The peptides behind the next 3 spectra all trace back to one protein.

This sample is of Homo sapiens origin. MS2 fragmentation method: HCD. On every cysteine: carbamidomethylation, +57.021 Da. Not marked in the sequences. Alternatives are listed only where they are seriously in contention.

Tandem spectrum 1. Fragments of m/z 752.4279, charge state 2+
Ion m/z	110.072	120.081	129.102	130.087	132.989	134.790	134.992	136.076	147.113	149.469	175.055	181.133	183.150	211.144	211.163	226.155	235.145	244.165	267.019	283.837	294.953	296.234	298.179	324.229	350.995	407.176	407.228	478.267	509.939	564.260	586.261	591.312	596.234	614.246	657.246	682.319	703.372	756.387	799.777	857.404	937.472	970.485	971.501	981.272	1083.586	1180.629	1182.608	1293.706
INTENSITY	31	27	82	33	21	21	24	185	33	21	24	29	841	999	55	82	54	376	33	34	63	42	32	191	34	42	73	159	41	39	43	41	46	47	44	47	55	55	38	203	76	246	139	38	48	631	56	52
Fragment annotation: {"y1 +K": 147.113, "y2 +P": 244.165, "y3 +Y": 407.228, "y4 +A": 478.267, "y7 +TYD": 857.404, "y8 +I": 970.485, "y10 +PL": 1180.629, "y11 +I": 1293.706, "b2 +LP": 211.144, "b3 +I": 324.229, "y1-H2O": 129.102, "y1-NH3": 130.087, "y2-H2O": 226.155, "a2": 183.150, "a3": 296.234, "Imm-Y": 136.076}
Likeliest peptide: LPIPLITYDAYPK - secure, 99%

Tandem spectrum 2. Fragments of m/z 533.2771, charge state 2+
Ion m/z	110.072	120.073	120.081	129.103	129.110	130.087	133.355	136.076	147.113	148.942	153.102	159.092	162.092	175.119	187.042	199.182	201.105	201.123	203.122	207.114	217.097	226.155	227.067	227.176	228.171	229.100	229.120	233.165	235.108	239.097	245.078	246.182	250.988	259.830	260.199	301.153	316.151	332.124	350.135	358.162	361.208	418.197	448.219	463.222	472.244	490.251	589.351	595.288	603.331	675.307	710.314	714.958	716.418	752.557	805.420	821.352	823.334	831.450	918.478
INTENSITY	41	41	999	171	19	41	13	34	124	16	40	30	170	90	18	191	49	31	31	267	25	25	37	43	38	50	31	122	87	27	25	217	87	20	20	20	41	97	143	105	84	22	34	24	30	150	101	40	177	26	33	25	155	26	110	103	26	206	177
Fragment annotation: {"y1 +K": 147.113, "y2 +V": 246.182, "y3 +D": 361.208, "y4 +E": 490.251, "y5 +I": 603.331, "y6 +L": 716.418, "y7 +D": 831.450, "y8 +S": 918.478, "b2 +FS": 235.108, "b3 +D": 350.135, "b4 +L": 463.222, "y1-H2O": 129.103, "y1-NH3": 130.087, "y2-H2O": 228.171, "y4-H2O": 472.244, "b2-H2O": 217.097, "b3-H2O": 332.124, "a2": 207.114, "int(LI-CO)": 199.182, "int(DL-CO)": 201.123, "int(ED-H2O)": 227.067, "int(LI)": 227.176, "int(DL)": 229.120, "int(ED)": 245.078, "int(SDL)": 316.151, "int(IED)": 358.162, "Imm-F": 120.081}
Likeliest peptide: FSDLIEDVK - secure, 99%

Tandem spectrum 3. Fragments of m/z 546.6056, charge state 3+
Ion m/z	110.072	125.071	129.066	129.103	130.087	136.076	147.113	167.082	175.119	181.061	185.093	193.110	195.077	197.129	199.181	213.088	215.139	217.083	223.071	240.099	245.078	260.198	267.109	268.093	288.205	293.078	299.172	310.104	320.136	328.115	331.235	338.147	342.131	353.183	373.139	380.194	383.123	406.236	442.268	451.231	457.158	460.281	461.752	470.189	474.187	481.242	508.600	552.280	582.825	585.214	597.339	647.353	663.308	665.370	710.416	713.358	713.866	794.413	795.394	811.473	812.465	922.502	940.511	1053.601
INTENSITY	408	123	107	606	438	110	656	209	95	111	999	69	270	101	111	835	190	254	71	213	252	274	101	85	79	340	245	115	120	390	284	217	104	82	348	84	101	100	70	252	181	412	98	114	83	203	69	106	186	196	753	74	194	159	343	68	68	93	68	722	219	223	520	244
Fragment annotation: {"y1 +K": 147.113, "y2 +L": 260.198, "y3 +A": 331.235, "y4 +E": 460.281, "y5 +H": 597.339, "y5++": 299.172, "y6 +L": 710.416, "y7 +T": 811.473, "y7++": 406.236, "y8 +E": 940.511, "y9 +L": 1053.601, "y12++ +DEQ": 713.358, "b2 +DP": 213.088, "b3 +D": 328.115, "b4 +E": 457.158, "b5 +Q": 585.214, "y1-H2O": 129.103, "y1-NH3": 130.087, "y4-H2O": 442.268, "y8-H2O": 922.502, "y8-H2O++": 461.752, "y10-NH3++": 582.825, "b2-H2O": 195.077, "b3-H2O": 310.104, "a2": 185.093, "int(TL-H2O)": 197.129, "int(TL)": 215.139, "int(DE-CO)": 217.083, "int(DE)": 245.078, "int(HE)": 267.109, "int(HEA-H2O)": 320.136, "int(HEA)": 338.147, "int(PDE)": 342.131, "int(DEQ)": 373.139, "int(LHE)": 380.194, "int(LHEA)": 451.231, "int(PDEQ)": 470.189, "int(ETLH)": 481.242, "Imm-H": 110.072, "y12++ isotope": 713.866}
Likeliest peptide: DPDEQLETLHEALK - secure, 99%

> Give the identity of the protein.
N-chimaerin (CHN1, P15882).

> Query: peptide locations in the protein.
FSDLIEDVK (308-316), LPIPLITYDAYPK (350-362), DPDEQLETLHEALK (371-384).

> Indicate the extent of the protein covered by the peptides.
Of the 459 residues in the protein, the peptides cover 36, or 8%.